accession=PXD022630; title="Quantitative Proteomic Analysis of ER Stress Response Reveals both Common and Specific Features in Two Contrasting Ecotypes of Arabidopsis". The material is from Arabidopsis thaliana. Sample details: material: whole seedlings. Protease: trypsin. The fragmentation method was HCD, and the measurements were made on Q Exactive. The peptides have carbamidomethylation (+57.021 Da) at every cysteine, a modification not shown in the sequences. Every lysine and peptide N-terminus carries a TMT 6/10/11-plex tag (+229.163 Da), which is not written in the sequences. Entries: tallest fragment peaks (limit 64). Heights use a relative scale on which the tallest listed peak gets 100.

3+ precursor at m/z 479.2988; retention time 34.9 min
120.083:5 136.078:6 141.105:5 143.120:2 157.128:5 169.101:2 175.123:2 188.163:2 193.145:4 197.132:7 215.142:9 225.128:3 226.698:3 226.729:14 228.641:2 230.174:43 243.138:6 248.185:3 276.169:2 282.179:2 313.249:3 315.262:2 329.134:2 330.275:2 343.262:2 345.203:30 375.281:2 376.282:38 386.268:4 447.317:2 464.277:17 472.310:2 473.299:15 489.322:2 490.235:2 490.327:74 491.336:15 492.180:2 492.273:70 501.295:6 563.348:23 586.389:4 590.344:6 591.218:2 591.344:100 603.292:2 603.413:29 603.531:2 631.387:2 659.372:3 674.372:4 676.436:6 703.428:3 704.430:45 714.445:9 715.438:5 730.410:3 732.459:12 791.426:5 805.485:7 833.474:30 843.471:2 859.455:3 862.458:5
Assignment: DFVLELNK [near certain]
Modifications: only the fixed ones; Calculated monoisotopic mass: 1434.8488 Da; Error: +17.9 ppm; Protein match: Caffeoyl-CoA O-methyltransferase 1 (CCOAOMT1, O49499); Precursor neutral mass: 1434.875 Da; Residues whose order the peaks leave open: none
Fragment matches:
- 591.344: b3
- 490.327: y2
- 492.273: b2
- 704.430: b4
- 230.174: tag ion
- 376.282: y1
- 833.474: b5
- 345.203: b1
- 603.413: y3
- 563.348: a3
- 464.277: a2
- 473.299: p-H2O(3+)
- 491.336: y2 M+1
- 732.459: y4
- 215.142: internal LE-CO
- 714.445: y4-H2O
- 805.485: a5
- 676.436: a4
- 243.138: internal LE
- 120.083: Imm-F
- 715.438: y4-NH3
- 586.389: y3-NH3
- 225.128: internal LE-H2O
- 472.310: y2-H2O